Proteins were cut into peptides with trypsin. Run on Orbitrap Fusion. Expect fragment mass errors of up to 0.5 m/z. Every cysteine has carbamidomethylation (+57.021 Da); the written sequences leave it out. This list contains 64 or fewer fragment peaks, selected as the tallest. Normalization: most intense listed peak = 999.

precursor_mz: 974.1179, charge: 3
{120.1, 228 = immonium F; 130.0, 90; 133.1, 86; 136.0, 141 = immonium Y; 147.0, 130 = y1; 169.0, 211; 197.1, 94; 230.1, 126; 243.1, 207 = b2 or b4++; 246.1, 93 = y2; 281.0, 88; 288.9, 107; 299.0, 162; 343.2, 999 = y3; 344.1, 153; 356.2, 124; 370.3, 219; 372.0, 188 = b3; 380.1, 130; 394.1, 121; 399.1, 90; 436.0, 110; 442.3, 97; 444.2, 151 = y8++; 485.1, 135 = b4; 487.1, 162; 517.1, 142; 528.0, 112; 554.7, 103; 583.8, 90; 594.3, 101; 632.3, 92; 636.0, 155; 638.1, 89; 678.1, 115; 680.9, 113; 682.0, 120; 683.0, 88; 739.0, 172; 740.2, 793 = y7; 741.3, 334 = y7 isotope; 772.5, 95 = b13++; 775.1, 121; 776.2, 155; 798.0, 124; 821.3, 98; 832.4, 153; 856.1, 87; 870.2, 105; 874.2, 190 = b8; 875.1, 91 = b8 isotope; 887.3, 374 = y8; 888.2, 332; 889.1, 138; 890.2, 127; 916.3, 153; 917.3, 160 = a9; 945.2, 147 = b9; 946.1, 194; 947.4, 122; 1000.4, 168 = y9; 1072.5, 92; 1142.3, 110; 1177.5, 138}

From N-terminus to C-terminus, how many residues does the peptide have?
Its length is 25 residues.

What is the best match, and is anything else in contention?
IEELCTGAAYCQFMDMLFPNSVPVK (confidence 99%)

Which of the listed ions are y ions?
y1, y2, y3, y7, y8 and y9.

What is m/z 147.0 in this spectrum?
m/z 147.0 represents y1, namely the last residue (K), charge 1+.

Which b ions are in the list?
b3, b4, b8, b9 and b13.